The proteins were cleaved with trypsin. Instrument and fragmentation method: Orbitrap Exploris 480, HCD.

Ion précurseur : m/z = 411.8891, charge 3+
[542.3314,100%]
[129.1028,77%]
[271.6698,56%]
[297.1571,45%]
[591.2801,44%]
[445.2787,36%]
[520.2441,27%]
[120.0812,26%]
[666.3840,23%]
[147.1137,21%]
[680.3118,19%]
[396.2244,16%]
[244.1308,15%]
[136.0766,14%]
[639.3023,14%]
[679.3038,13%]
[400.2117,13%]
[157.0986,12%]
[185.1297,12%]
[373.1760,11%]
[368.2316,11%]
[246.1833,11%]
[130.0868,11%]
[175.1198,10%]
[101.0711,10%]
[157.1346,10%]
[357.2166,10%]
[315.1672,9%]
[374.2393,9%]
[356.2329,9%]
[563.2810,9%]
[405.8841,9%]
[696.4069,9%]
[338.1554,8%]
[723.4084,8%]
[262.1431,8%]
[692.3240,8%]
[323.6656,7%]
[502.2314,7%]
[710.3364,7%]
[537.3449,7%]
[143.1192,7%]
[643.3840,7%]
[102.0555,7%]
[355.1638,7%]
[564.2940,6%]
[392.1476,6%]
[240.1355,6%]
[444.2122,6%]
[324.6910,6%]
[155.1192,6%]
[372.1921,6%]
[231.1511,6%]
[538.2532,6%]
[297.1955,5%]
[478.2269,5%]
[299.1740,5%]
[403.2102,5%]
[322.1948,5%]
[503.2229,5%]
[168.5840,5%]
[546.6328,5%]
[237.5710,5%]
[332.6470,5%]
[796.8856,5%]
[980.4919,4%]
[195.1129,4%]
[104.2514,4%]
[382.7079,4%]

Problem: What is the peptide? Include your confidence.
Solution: KDEFATPAQVK 0.99

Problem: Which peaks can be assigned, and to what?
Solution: 101.0711 [imm(Q)] | 102.0555 [imm(E)] | 120.0812 [imm(F)] | 129.1028 [y1-H2O] | 130.0868 [y1-NH3] | 147.1137 [y1] | 244.1308 [b2] | 246.1833 [y2] | 271.6698 [y5 2+] | 297.1571 [int PAQ] | 299.1740 [int AQV] | 322.1948 [y6 2+] | 338.1554 [b6-NH3 2+] | 355.1638 [b3-H2O] | 356.2329 [y3-H2O] | 357.2166 [y3-NH3] | 373.1760 [b3] | 374.2393 [y3] | 392.1476 [int DEF] | 396.2244 [int PAQV] | 405.8841 [precursor-H2O 3+] | 445.2787 [y4] | 502.2314 [b4-H2O] | 503.2229 [b4-NH3] | 520.2441 [b4] | 542.3314 [y5] | 591.2801 [b5] | 643.3840 [y6] | 692.3240 [b6] | 696.4069 [y7-H2O]

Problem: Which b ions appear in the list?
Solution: b2, b3, b4, b5 and b6.

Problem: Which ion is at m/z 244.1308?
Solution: At m/z 244.1308 the ion is b2, which denotes the first 2 residues (KD), charge 1+.

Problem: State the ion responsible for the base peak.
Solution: m/z 542.3314 is assigned as y5, that is, the last 5 residues (PAQVK), charge 1+.

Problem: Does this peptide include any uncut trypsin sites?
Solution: The missed-cleavage count is 1, with no cut after K1.